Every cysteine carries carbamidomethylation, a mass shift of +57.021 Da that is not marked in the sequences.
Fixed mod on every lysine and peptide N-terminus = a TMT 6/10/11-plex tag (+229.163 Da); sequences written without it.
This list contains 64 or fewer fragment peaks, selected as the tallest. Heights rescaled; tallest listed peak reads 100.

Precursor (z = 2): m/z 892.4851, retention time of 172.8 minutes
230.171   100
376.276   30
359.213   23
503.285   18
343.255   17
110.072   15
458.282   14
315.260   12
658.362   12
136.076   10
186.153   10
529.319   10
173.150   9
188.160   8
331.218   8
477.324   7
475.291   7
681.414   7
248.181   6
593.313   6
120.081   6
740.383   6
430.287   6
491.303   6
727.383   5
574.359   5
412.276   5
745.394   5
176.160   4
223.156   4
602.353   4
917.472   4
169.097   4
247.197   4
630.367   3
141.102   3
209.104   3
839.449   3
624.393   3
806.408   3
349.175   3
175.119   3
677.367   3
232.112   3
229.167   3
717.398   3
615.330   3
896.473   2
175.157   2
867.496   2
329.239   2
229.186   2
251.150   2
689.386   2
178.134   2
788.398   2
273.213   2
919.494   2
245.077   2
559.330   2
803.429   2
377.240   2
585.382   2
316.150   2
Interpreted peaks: 376.276 (y1); 477.324 (y2); 624.393 (y3); 681.414 (y4); 867.496 (y5); 343.255 (b1); 503.285 (b2); 602.353 (b3); 689.386 (b4); 803.429 (b5); 917.472 (b6); 315.260 (a1); 475.291 (a2); 574.359 (a3); 120.081 (imm. F); 230.171 (tag ion)
Best candidate: LCVSNNWGFTK
Confidence: 99%
Elemental formula: C75[13C]8H128N18[15N]2O21S | Calculated mass: 1782.9493 Da | Precursor mass error: +3.6 ppm | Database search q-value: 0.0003
Probably co-isolated: FSEFVGSSDEAYAHIEADDK/3 at m/z 892.44, with 491.303 (y2); 593.313 (b3); 677.367 (y4); 740.383 (b4); 806.408 (y5); 839.449 (b5); 896.473 (b6); 919.494 (y6)

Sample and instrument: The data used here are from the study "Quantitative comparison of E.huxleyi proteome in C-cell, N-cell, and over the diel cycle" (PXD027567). Sampled organism(s): Emiliania huxleyi. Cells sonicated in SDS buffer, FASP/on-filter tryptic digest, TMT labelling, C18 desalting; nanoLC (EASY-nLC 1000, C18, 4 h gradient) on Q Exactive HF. Digestion: trypsin. How were the spectra acquired? On Q Exactive HF, using HCD.